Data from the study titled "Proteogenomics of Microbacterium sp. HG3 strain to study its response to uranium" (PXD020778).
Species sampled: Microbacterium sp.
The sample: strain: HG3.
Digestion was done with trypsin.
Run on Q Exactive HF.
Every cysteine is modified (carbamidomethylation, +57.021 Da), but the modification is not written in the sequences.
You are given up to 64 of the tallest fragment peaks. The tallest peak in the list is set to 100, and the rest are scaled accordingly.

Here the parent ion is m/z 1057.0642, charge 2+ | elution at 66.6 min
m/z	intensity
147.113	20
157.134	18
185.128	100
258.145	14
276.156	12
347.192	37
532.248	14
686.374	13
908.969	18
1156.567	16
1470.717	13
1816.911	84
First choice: ALIPTFGEKLNENPELAEK
Match confidence: 90%
Next best: none close
Modified residues: none
Elemental formula: C95H153N23O31
Calculated mass: 2112.1103 Da
Matched intensity: 68%
Backbone bonds with an ion: 7 of 18
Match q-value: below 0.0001
Residues whose order the peaks leave open: A1-L2, I3-F6, G7-K9, L10-N13, P14-L16
Peaks accounted for: y1 at 147.11, a2 at 157.13, b2 at 185.13, y2-H2O at 258.15, y2 at 276.16, y3 at 347.19, y6 at 686.37, y10 at 1156.57, y13 at 1470.72